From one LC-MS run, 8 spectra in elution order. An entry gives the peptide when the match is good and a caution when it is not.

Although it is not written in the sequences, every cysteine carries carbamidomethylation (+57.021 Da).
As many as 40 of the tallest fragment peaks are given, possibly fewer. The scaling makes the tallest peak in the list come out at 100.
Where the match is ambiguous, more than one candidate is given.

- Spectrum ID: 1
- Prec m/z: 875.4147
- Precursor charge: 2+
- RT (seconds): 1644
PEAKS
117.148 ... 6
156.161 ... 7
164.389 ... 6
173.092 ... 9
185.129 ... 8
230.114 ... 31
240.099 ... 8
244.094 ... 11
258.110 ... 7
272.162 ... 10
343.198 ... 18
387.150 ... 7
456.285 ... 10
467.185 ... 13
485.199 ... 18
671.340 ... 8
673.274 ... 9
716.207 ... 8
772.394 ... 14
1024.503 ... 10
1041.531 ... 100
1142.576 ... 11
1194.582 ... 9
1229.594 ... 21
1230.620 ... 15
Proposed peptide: SSSSTASTPTATRPSTPN
Confidence in the match: very likely, 90%
Modified residues: none | Matched intensity: 57% | Cleavages seen: 6 of 17 | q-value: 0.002 | Specificity: one end was not made by the enzyme
Peak labels: 230.114 = y2 +PN | 671.340 = y6 | 772.394 = y7 +T | 1041.531 = y10 +PTA | 1142.576 = y11 +T | 1229.594 = y12 +S | 1024.503 = y10-NH3 | 244.094 = b3-H2O | 173.092 = int TA

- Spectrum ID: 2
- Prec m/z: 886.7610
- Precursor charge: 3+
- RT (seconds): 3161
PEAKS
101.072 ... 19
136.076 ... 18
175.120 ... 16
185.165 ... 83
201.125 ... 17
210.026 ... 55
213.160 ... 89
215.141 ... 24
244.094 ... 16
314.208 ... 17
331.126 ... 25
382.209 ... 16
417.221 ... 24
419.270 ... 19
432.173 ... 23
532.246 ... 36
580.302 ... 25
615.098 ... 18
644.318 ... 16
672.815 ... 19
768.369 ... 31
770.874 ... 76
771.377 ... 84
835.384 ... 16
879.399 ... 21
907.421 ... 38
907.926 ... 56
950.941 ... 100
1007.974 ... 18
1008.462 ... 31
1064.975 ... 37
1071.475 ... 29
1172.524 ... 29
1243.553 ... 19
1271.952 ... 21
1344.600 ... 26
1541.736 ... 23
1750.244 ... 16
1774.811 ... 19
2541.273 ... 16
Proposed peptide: LVTSQDLSGSEPVTATSSEHVDNQR with an M+1 precursor
Confidence in the match: near certain, 99%
Modified residues: none | Matched intensity: 75% | Cleavages seen: 16 of 24 | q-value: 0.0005
Peak labels: 175.120 = y1 +R | 417.221 = y3 +NQ | 532.246 = y4 +D | 768.369 = y6 +HV | 1071.475 = y9 +SSE | 1172.524 = y10 +T | 1243.553 = y11 +A | 1344.600 = y12 +T | 672.815 = y12++ | 770.874 = y14++ +PV | 835.384 = y15++ +E | 907.421 = y17++ +GS | 950.941 = y18++ +S | 1064.975 = y20++ +DL | 213.160 = b2 +LV | 314.208 = b3 +T | 644.318 = b6 +SQD | 879.399 = y7-H2O | 185.165 = a2 | 201.125 = int VT | 244.094 = int QD | 331.126 = int SQD | 432.173 = int TSQD | 101.072 = imm. Q | 771.377 = y14++ 13C | 907.926 = y17++ 13C

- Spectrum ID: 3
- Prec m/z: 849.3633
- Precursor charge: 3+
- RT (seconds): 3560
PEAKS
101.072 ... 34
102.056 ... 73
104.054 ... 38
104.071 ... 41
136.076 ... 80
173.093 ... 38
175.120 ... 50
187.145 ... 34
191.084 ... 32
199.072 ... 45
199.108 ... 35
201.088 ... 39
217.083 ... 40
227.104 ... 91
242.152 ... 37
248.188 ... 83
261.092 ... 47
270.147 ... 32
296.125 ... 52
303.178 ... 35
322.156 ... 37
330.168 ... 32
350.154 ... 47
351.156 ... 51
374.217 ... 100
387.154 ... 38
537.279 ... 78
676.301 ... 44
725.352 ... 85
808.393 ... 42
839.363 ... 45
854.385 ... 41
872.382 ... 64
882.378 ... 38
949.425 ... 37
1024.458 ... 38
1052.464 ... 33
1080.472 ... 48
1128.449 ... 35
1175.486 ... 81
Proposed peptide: ESPEPTAAAEDAAESSEM[+15.9949]STYAQR with an M+2 precursor
Confidence in the match: very likely, 90%
Modified residues: oxidation on M18 | Matched intensity: 61% | Cleavages seen: 9 of 23 | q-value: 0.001
Peak labels: 175.120 = y1 +R | 303.178 = y2 +Q | 374.217 = y3 +A | 537.279 = y4 +Y | 725.352 = y6 +ST | 872.382 = y7 +M[+15.9949] | 1175.486 = y10 +SSE | 217.083 = b2 +ES | 854.385 = b9 | 808.393 = y7-CH4SO | 199.072 = b2-H2O | 296.125 = b3-H2O | 102.056 = a1 | 173.093 = int TA | 199.108 = int PT | 201.088 = int AE | 227.104 = int PE | 270.147 = int PTA | 387.154 = int AAED | 101.072 = imm. Q | 104.054 = imm. M | 136.076 = imm. Y

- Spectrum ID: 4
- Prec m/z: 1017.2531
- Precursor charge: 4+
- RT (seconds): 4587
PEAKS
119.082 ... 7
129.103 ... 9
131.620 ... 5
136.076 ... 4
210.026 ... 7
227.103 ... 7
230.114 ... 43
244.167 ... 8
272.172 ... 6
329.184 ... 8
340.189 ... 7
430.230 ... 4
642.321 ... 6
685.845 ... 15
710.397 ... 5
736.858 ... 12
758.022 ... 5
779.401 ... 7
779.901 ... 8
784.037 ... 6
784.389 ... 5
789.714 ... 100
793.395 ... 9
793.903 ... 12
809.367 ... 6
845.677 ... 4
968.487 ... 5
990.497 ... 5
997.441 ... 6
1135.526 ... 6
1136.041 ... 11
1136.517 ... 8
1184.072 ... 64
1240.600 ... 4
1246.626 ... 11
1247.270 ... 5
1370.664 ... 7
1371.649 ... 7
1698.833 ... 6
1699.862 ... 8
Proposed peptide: TQVTSTLEEKEPEIIPPQEEIDSTPGGEEIKEEASPK with an M+1 precursor
Confidence in the match: very likely, 90%
Modified residues: none | Matched intensity: 72% | Cleavages seen: 10 of 36 | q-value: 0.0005
Peak labels: 244.167 = y2 +PK | 1370.664 = y13 | 685.845 = y13++ | 1135.526 = y21++ | 1184.072 = y22++ +P | 789.714 = y22+++ | 1240.600 = y23++ +I | 230.114 = b2 +TQ | 329.184 = b3 +V | 430.230 = b4 +T | 1246.626 = b11 | 736.858 = b13++ +PE | 793.395 = b14++ +I | 129.103 = y1-H2O | 642.321 = y6-H2O | 784.389 = b14-H2O++ | 227.103 = int EP | 340.189 = int PEI | 793.903 = b14++ 13C

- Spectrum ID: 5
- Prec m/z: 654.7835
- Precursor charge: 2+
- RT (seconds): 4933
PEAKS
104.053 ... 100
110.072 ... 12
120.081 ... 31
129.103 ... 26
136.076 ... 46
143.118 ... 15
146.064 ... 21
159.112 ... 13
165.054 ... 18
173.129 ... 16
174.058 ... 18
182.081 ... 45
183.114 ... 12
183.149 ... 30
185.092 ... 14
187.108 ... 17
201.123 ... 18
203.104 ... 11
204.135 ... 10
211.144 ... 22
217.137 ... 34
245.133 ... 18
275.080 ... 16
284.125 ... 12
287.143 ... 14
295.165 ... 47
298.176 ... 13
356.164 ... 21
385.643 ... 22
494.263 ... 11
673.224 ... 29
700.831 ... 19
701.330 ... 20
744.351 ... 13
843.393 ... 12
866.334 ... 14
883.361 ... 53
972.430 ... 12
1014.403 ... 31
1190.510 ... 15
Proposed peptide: NCDPEGPLMLY
Confidence in the match: near certain, 99%
Modified residues: only the fixed ones | Matched intensity: 55% | Cleavages seen: 5 of 10 | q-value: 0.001 | Specificity: one end was not made by the enzyme
Peak labels: 182.081 = y1 +Y | 295.165 = y2 +L | 275.080 = b2 +NC | 673.224 = b6 | 883.361 = b8 +PL | 1014.403 = b9 +M | 866.334 = b8-NH3 | 183.149 = int PL-CO | 211.144 = int PL | 217.137 = int LM-CO | 245.133 = int LM | 284.125 = int PEG | 494.263 = int PEGPL | 104.053 = imm. M | 136.076 = imm. Y

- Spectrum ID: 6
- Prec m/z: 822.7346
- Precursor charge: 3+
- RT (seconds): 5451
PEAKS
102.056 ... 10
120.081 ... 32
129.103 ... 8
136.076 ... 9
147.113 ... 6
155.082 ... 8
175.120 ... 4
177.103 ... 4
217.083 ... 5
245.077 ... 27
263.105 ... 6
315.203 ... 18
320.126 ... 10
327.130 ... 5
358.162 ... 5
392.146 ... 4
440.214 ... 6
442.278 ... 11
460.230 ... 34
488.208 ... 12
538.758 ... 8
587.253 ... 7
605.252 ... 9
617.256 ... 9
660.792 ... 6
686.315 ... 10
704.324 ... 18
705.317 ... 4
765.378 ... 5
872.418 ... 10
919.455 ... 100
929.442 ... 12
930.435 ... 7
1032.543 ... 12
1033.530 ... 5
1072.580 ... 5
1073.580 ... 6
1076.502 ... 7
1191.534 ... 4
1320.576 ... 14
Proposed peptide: TPFAASEPAGFDELLPGFSSEPAK with an M+1 precursor
Confidence in the match: very likely, 90%
Modified residues: none | Matched intensity: 78% | Cleavages seen: 11 of 23 | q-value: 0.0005
Peak labels: 147.113 = y1 +K | 315.203 = y3 +PA | 765.378 = y7 | 919.455 = y9 +PG | 460.230 = y9++ | 1032.543 = y10 +L | 704.324 = b7 | 872.418 = b9 +PA | 929.442 = b10 +G | 1076.502 = b11 +F | 1191.534 = b12 +D | 1320.576 = b13 +E | 129.103 = y1-H2O | 686.315 = b7-H2O | 155.082 = int PG | 217.083 = int SE | 245.077 = int DE | 263.105 = int FD | 320.126 = int GFD | 358.162 = int DEL | 392.146 = int FDE | 617.256 = int PAGFDE | 102.056 = imm. E | 120.081 = imm. F

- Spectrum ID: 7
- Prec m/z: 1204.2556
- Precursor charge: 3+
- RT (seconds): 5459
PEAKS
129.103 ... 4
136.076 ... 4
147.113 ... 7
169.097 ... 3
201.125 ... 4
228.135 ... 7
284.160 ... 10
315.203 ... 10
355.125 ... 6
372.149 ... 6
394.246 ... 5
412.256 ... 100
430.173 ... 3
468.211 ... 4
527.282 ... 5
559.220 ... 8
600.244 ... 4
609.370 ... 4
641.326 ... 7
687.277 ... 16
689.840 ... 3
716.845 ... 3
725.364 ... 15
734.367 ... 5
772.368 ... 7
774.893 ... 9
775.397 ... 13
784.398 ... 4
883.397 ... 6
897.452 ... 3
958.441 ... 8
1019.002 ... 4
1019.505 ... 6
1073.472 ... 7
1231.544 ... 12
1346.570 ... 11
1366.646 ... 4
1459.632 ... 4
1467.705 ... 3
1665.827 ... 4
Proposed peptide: SPNMEQPVKNVAATVVQQDLLDGTDWMNDPPAK with an M+2 precursor
Confidence in the match: near certain, 98%
Modified residues: none | Matched intensity: 88% | Cleavages seen: 18 of 32 | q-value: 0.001
Peak labels: 147.113 = y1 +K | 315.203 = y3 +PA | 412.256 = y4 +P | 527.282 = y5 +D | 641.326 = y6 +N | 772.368 = y7 +M | 958.441 = y8 +W | 1073.472 = y9 +D | 1231.544 = y11 +GT | 1346.570 = y12 +D | 1459.632 = y13 +L | 430.173 = b4 | 559.220 = b5 +E | 687.277 = b6 +Q | 883.397 = b8 +PV | 1467.705 = b14 | 734.367 = b14++ | 897.452 = b17++ +VVQ | 1019.002 = b19++ +QD | 129.103 = y1-H2O | 201.125 = y2-NH3 | 394.246 = y4-H2O | 725.364 = b14-H2O++ | 774.893 = b15-H2O++ | 775.397 = b15-NH3++ | 169.097 = int PA | 228.135 = int VQ | 372.149 = int QQD | 600.244 = int PNMEQ | 609.370 = int PVKNVA | 1019.505 = b19++ 13C

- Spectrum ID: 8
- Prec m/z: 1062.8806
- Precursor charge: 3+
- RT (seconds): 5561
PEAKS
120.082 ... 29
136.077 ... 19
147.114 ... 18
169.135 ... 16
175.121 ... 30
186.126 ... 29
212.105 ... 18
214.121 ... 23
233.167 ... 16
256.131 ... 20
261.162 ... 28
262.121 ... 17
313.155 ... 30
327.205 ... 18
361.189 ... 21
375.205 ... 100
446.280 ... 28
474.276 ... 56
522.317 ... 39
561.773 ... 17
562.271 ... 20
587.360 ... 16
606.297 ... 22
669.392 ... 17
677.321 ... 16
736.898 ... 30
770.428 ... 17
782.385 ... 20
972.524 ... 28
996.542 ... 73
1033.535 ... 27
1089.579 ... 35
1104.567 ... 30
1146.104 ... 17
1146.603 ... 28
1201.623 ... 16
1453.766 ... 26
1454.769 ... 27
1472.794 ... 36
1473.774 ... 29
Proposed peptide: VMPNTPCLVGETAAALSPGTLATTEDVELVK with an M+2 precursor
Confidence in the match: toss-up, 60%
Peak labels: 147.114 = y1 +K | 1033.535 = y9 | 1104.567 = y10 +A | 1472.794 = y14 | 736.898 = y14++ | 1454.769 = y14-H2O

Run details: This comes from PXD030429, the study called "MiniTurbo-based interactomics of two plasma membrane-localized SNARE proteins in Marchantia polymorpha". Organism: Marchantia polymorpha. Proteolysis was carried out with trypsin. How were the spectra acquired? On Q Exactive, using HCD.